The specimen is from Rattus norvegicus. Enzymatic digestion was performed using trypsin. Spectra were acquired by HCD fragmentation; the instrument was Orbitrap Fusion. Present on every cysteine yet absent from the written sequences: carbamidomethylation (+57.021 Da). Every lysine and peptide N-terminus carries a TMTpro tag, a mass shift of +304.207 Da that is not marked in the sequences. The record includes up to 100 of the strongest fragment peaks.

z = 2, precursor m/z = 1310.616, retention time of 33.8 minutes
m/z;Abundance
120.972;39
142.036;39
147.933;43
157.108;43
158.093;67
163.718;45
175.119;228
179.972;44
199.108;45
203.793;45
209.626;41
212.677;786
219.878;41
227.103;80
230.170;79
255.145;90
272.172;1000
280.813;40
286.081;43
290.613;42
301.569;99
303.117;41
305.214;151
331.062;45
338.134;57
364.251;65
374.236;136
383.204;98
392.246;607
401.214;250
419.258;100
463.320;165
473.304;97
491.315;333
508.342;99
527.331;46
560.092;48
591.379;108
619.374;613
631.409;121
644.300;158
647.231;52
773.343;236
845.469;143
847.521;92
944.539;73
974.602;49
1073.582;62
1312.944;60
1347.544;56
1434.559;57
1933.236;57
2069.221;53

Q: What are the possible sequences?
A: SVQPEVELSGGSGSGGDEGADEPR [high]

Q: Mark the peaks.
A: 272.172 is y(2), 619.374 is b(3), 392.246 is b(1), 491.315 is b(2), 401.214 is y(3), 773.343 is y(7), 175.119 is y(1), 463.320 is a(2), 644.300 is y(6), 305.214 is cleaved tag, 845.469 is b(5), 591.379 is a(3), 383.204 is y(3)-H2O, 473.304 is b(2)-H2O, 255.145 is y(2)-NH3, 227.103 is PE internal, 944.539 is b(6), 158.093 is y(1)-NH3, 364.251 is a(1), 1073.582 is b(7), 1347.544 is y(15), 199.108 is PE-CO internal, 157.108 is y(1)-H2O